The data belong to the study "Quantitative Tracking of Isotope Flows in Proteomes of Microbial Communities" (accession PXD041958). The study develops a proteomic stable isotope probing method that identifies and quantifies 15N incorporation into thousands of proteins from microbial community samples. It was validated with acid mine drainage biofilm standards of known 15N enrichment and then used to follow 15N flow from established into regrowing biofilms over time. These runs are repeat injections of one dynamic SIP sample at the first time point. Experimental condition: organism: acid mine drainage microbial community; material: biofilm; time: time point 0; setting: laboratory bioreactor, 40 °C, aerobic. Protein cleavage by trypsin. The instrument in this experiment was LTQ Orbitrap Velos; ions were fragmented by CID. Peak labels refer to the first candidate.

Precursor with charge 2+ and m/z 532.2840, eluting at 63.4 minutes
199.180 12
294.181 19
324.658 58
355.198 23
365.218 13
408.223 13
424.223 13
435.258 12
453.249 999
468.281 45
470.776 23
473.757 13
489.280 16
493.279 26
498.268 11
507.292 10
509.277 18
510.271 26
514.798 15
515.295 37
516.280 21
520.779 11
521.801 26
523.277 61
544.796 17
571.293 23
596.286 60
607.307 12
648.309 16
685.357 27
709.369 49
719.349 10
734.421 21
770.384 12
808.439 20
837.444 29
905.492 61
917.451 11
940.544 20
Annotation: 294.181 -> y2 +FK, 365.218 -> y3 +A, 493.279 -> y5 +GA, 596.286 -> y6 +C, 709.369 -> y7 +L, 808.439 -> y8 +V, 905.492 -> y9 +P, 453.249 -> y9++, 355.198 -> b4, 468.281 -> b5 +L, 571.293 -> b6 +C, 770.384 -> b9 +GAA, 917.451 -> b10 +F, 523.277 -> precursor-H2O++
Candidates: {"GTPVLCGAAFK": "99%"}
Elemental formula: C48H78N12O13S
Calculated mass: 1062.5532 Da
Precursor error: +0.2 ppm
Explained intensity: 74%
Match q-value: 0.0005
Precursor neutral mass: 1062.553 Da